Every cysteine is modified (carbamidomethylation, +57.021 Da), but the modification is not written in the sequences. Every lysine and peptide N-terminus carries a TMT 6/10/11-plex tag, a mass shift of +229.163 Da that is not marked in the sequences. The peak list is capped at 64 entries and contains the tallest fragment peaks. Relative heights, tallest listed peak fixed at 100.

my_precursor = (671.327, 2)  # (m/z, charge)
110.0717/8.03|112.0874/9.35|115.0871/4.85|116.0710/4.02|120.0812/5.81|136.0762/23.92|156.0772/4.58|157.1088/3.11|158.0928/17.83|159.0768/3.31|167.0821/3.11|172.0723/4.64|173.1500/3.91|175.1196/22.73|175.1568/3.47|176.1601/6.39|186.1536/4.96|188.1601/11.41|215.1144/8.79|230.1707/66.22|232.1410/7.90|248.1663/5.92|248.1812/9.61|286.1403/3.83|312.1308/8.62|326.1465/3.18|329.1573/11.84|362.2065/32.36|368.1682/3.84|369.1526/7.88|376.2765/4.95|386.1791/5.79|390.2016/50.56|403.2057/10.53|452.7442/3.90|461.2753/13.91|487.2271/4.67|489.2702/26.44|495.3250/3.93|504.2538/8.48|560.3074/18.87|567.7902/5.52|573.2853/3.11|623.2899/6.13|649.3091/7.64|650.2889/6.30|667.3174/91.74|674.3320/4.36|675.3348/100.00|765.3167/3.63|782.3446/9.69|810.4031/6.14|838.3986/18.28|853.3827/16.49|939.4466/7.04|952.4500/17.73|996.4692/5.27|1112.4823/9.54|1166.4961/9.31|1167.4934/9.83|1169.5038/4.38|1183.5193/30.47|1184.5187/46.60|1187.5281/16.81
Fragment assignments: 675.3348: b4 | 667.3174: y6 | 230.1707: whole tag | 390.2016: b1 | 362.2065: a1 | 489.2702: b2 | 136.0762: immonium Y | 175.1196: y1 | 560.3074: b3 | 838.3986: b5 | 158.0928: y1-NH3 | 952.4500: y9 | 853.3827: y8 | 461.2753: a2 | 329.1573: y3-NH3 | 403.2057: y4 | 782.3446: y7 | 112.0874: immonium R-NH3 | 215.1144: y2-NH3 | 504.2538: y5 | 232.1410: y2 | 649.3091: y6-H2O | 939.4466: b6 | 650.2889: y6-NH3 | 810.4031: a5 | 386.1791: y4-NH3 | 996.4692: b7 | 487.2271: y5-NH3 | 172.0723: GN internal | 286.1403: VAN[Deamidated] internal | 765.3167: y7-NH3 | 159.0768: TG internal | 157.1088: y1-H2O
Top hit: CVAN[Deamidated]YTGNGR
ID confidence: almost certain, 99%
PTMs: deamidation on N4 | Chemical formula: C52[13C]4H89N16[15N]O19S | Calculated monoisotopic mass: 1340.6346 Da | Intensity explained: 71% | Backbone bonds with an ion: 9 of 9 | From protein: Nidogen-1 (Nid1, P10493) | Location: 412-421 | Protein's organism: Mus musculus | Neutral mass: 1340.639 Da | Order not fixed by the main ion series: none

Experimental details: Sample from Mus musculus. Sample details: strain: C57BL/6J; material: pancreatic islets.